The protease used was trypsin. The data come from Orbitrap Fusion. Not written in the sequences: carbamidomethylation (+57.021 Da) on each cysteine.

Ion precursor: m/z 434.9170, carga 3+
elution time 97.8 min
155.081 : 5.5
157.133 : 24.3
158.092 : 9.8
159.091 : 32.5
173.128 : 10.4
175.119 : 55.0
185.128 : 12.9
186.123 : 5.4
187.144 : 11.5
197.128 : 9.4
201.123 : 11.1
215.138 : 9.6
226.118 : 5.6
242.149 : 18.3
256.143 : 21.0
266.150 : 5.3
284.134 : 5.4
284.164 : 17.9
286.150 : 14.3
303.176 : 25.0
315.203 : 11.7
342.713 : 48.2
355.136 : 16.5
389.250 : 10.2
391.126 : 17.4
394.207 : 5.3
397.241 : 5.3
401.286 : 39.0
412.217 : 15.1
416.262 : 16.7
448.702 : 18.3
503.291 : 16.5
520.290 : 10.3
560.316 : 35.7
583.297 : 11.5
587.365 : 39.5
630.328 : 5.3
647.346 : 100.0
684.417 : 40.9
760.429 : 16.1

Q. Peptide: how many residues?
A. The peptide has 13 residues.

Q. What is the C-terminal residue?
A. The residue is arginine (R).

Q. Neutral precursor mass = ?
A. 1301.729 Da, found by subtracting 1.00728 from the m/z and multiplying the difference by 3.

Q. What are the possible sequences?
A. GAISTLISGSLQR (firm)

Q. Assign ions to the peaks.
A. {"157.133": "int(AI-CO)", "158.092": "y1-NH3", "173.128": "int(IS-CO)", "175.119": "y1", "185.128": "int(AI)", "187.144": "int(TL-CO)", "197.128": "int(TL-H2O)", "201.123": "int(IS)", "215.138": "int(TL)", "242.149": "b3", "286.150": "y2-NH3", "303.176": "y2", "412.217": "b5-H2O", "416.262": "y3", "503.291": "y4", "560.316": "y5", "630.328": "y6-NH3", "647.346": "y6", "760.429": "y7"}

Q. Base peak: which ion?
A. That peak, m/z 647.346, is y6: the last 6 residues (SGSLQR), charge 1+.

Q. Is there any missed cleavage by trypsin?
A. No.

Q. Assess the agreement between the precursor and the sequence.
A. Expected m/z 434.9174; deviation -0.9 ppm.

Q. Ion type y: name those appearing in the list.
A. y1, y2, y3, y4, y5, y6 and y7.